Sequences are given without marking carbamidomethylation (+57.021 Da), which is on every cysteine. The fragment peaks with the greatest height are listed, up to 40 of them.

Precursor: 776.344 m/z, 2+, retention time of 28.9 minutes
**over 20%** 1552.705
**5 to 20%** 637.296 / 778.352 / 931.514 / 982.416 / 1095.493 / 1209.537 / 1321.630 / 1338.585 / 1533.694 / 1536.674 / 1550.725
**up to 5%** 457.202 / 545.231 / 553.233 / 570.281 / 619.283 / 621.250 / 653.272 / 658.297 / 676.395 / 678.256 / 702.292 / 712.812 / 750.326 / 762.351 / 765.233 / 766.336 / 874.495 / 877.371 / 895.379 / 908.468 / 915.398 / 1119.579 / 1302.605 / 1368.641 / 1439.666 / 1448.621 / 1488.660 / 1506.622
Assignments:
637.296  y_5
766.336  y_6
895.379  y_7
982.416  y_8
1095.493  y_9
1209.537  y_10
1338.585  y_11
457.202  b_4
570.281  b_5
915.398  b_8
619.283  y_5-H2O
877.371  y_7-H2O
Candidates:
1. NVENLSEEPFDMK 0.99
Modifications: none
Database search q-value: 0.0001
From protein: Lon protease homolog, mitochondrial (PIM1, A0A9W4UK69)
Position in protein: 331-343
Species: Periconia digitata
Peptide ends: one end was not made by the enzyme

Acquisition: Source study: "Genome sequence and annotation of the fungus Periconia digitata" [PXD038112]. The analysed material came from Periconia digitata. The protease used was trypsin. What were the spectra measured on? timsTOF Pro.